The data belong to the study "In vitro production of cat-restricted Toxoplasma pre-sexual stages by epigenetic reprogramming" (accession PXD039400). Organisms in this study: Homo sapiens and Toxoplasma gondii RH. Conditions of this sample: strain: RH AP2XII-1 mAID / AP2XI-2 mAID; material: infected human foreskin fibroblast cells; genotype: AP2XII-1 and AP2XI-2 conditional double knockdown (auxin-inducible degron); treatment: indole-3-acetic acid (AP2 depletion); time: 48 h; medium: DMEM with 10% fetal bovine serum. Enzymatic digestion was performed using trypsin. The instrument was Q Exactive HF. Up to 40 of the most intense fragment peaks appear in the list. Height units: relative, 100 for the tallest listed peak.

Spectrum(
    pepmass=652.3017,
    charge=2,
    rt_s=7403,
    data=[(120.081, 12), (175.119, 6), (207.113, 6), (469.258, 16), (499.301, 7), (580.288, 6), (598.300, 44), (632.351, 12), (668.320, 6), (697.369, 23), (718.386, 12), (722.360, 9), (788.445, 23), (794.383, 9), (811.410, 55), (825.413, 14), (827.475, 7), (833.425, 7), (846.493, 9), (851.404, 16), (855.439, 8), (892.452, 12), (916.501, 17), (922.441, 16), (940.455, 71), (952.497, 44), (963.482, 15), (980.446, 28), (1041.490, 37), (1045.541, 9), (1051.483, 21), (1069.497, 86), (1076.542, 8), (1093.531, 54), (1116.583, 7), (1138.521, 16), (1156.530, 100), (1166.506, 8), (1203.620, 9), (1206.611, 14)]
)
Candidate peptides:
* FSEENVEFFR	confident
Elemental formula: C60H82N14O19; Precursor error: +0.6 ppm; Explained intensity: 55%; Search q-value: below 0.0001; Source protein: Nicotinate phosphoribosyltransferase (BN1205_039850, B6KP60); Residues: 96-105; Protein's organism: Toxoplasma gondii; Stretches of unproven order: none
Fragment ions: 120.081 is Imm-F, 175.119 is y1, 207.113 is a2, 469.258 is y3, 580.288 is y4-H2O, 598.300 is y4, 697.369 is y5, 794.383 is y6-NH3, 811.410 is y6, 922.441 is y7-H2O, 940.455 is y7, 1051.483 is y8-H2O, 1069.497 is y8, 1138.521 is y9-H2O, 1156.530 is y9